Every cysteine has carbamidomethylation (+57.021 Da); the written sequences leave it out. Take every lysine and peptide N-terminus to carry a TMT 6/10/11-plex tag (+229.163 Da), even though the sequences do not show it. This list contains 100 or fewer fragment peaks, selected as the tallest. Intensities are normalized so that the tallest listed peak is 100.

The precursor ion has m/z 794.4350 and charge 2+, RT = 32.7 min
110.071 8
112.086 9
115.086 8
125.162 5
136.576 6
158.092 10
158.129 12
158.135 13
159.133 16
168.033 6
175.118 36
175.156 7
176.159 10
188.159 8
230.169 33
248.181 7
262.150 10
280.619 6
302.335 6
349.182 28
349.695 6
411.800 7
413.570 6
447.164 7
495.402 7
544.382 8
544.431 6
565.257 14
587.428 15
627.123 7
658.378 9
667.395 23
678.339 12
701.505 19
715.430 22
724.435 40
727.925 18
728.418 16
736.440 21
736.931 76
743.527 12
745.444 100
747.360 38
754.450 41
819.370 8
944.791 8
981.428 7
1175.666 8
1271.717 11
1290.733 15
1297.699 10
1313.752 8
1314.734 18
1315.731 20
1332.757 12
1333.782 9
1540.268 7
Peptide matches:
#1 KRS[+79.9663]ISESSR [very high, 98%]
Elemental formula: C57[13C]8H117N18[15N]2O23P | Matched intensity: 35% | Cleavages seen: 7 of 8 | Measured neutral mass: 1586.855 Da | Stretches of unproven order: S5-E6
Fragment assignments: y(1) at 175.118; y(2) at 262.150; y(3) at 349.182; y(5) at 565.257; y(6) at 678.339; b(1) at 587.428; b(2) at 743.527; y(1)-NH3 at 158.092; y(7)-H3PO4 at 747.360; p-H3PO4²⁺ at 745.444; imm. R-NH3 at 112.086; tag ion at 230.169

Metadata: organism=Homo sapiens. Experimental condition: strain: KKU-100; material: biliary tract cancer cells; extract: IMAC phosphopeptide enrichment. The protease used was trypsin. Note that the instrument was Q Exactive.